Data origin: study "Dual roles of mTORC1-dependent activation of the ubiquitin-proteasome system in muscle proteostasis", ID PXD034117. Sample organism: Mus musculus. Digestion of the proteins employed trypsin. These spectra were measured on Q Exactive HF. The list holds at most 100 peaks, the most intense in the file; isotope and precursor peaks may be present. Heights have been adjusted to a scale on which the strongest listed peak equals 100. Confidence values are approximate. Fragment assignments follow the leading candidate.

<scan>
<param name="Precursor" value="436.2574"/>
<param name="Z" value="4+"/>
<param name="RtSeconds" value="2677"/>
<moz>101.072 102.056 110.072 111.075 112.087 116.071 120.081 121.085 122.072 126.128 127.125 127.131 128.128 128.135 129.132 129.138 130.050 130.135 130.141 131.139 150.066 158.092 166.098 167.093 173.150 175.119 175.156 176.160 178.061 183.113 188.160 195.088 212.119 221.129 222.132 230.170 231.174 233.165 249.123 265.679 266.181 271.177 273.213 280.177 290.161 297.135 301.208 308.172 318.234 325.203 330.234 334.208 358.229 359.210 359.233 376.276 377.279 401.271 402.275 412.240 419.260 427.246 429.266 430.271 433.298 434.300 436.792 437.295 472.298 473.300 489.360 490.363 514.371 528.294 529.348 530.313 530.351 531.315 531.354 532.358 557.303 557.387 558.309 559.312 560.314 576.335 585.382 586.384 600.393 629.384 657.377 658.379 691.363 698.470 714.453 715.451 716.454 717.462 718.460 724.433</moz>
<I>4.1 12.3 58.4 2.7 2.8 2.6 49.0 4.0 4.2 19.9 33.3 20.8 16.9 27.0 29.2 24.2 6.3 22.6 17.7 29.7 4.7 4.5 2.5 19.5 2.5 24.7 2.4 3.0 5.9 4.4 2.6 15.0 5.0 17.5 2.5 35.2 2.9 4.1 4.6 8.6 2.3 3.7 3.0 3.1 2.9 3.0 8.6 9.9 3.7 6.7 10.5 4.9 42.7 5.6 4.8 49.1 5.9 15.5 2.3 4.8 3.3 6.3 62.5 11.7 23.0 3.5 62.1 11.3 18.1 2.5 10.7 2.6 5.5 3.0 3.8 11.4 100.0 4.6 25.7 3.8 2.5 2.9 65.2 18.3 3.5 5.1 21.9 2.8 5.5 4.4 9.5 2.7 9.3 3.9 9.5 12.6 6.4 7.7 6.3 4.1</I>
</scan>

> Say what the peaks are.
* 376.276 = y1+ +K(+229.16)
* 433.298 = y2+ +G
* 530.351 = y3+ +P
* 265.679 = y3++
* 334.208 = y4++ +H
* 724.433 = y5+ +G
* 419.260 = y6++ +L
* 358.229 = b1+ +(+229.16)-Q
* 429.266 = b2+ +A
* 558.309 = b3+ +E
* 657.377 = b4+ +V
* 412.240 = b2-NH3+
* 330.234 = a1+
* 401.271 = a2+
* 530.313 = a3+
* 629.384 = a4+
* 167.093 = internal-GH-CO
* 195.088 = internal-GH
* 221.129 = internal-TF-CO
* 249.123 = internal-TF
* 308.172 = internal-LGH
* 101.072 = Q immonium
* 102.056 = E immonium
* 110.072 = H immonium
* 120.081 = F immonium
* 230.170 = intact tag
* 126.128 = reporter ion
* 127.125 = reporter ion
* 127.131 = reporter ion
* 128.128 = reporter ion
* 128.135 = reporter ion
* 129.132 = reporter ion
* 129.138 = reporter ion
* 130.135 = reporter ion
* 130.141 = reporter ion
* 131.139 = reporter ion
* 111.075 = H immonium M+1
* 121.085 = F immonium M+1
* 222.132 = internal-TF-CO M+1
* 231.174 = intact tag M+1
* 266.181 = y3++ M+1
* 359.233 = b1+ M+1
* 377.279 = y1+ M+1
* 402.275 = a2+ M+1
* 430.271 = b2+ M+1
* 434.300 = y2+ M+1
* 531.315 = a3+ M+1
* 531.354 = y3+ M+1
* 532.358 = y3+ M+2
* 559.312 = b3+ M+1
* 560.314 = b3+ M+2
* 658.379 = b4+ M+1

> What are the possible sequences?
(+229.16)-QAEVTFLGHPGK(+229.16), high

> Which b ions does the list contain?
b1, b2, b3 and b4.

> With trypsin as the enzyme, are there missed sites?
None present.

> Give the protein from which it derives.
Nidogen-1 (Nid1, P10493), residues 517 to 528.